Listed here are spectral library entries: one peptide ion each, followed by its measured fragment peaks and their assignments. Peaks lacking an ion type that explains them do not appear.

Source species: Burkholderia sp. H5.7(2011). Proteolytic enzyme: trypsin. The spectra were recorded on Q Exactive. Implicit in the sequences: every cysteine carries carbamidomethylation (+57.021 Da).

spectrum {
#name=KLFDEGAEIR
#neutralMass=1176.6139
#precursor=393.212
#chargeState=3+
m/z (Th)	Abundance [%]	label
84.045	34	imm E-H2O
84.081	58	imm K-NH3
86.097	100	imm L/I
88.040	8	imm D
101.071	15	int. GA-CO
102.055	46	imm E
112.087	3	imm R-NH3
120.081	39	imm F
129.066	10	int. GA
158.092	12	y1-NH3
175.119	67	y1
200.121	7	y3-H2O++
217.082	4	int. DE-CO
242.185	6	b2
245.076	6	int. DE
271.176	7	y2-NH3
288.202	69	y2
371.244	4	b3-H2O
389.253	10	b3
399.234	22	y3-H2O
417.245	72	y3
488.280	24	y4
504.280	35	b4
545.303	37	y5
633.322	4	b5
672.328	4	b6-H2O
690.344	14	b6
}
P(correct): 99%

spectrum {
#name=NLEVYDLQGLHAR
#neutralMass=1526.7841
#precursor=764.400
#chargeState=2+
m/z (Th)	Abundance [%]	label
136.075	6	imm Y
175.118	27	y1
200.139	82	a2
201.123	6	int. EV-CO
211.107	19	b2-NH3
228.134	100	b2
229.116	6	int. EV
243.133	5	int. LE
246.156	7	y2
357.175	71	b3
383.213	19	y3
456.242	16	b4
553.321	28	y5
681.375	24	y6
794.459	41	y7
909.488	45	y8
1055.514	6	y9-NH3
1072.550	100	y9
1171.622	45	y10
1300.654	48	y11
}
P(correct): 99%

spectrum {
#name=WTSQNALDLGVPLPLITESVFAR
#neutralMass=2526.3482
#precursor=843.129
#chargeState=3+
m/z (Th)	Abundance [%]	label
175.119	10	y1
183.150	48	int. PL-CO
197.128	3	int. VP
211.144	41	int. PL
229.120	4	int. LD
308.195	3	int. PLP
324.228	11	int. LPL
393.227	3	y3
421.279	4	int. PLPL
566.822	42	y10++
579.322	14	y5
617.265	3	b5
688.305	5	b6
708.364	14	y6
809.417	48	y7
916.409	20	b8
922.498	41	y8
1035.571	11	y9
1068.511	3	b10-H2O
1069.502	10	b10-NH3
1086.526	18	b10
1132.637	100	y10
1167.569	4	b11-H2O
1185.581	11	b11
1245.709	5	y11
1342.780	81	y12
}
P(correct): 99%

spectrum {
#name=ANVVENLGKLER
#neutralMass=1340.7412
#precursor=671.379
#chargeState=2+
m/z (Th)	Abundance [%]	label
158.092	4	a2
169.061	14	b2-NH3
171.149	7	int. VV-CO
175.119	21	y1
186.087	100	b2
186.124	4	int. GK
199.145	3	int. VV
214.118	3	int. NV
257.161	10	a3
285.155	66	b3
343.161	3	int. VEN
384.224	10	b4
415.247	7	y7++
417.245	10	y3
479.770	7	y8++
545.339	3	y4
578.836	16	y10++
602.361	41	y5
635.860	6	y11++
662.860	6	precursor-NH3++
715.449	15	y6
812.465	3	y7-NH3
829.490	43	y7
940.521	9	y8-H2O
941.509	13	y8-NH3
958.531	92	y8
1040.564	9	y9-NH3
1057.598	68	y9
1156.668	13	y10
}
P(correct): 99%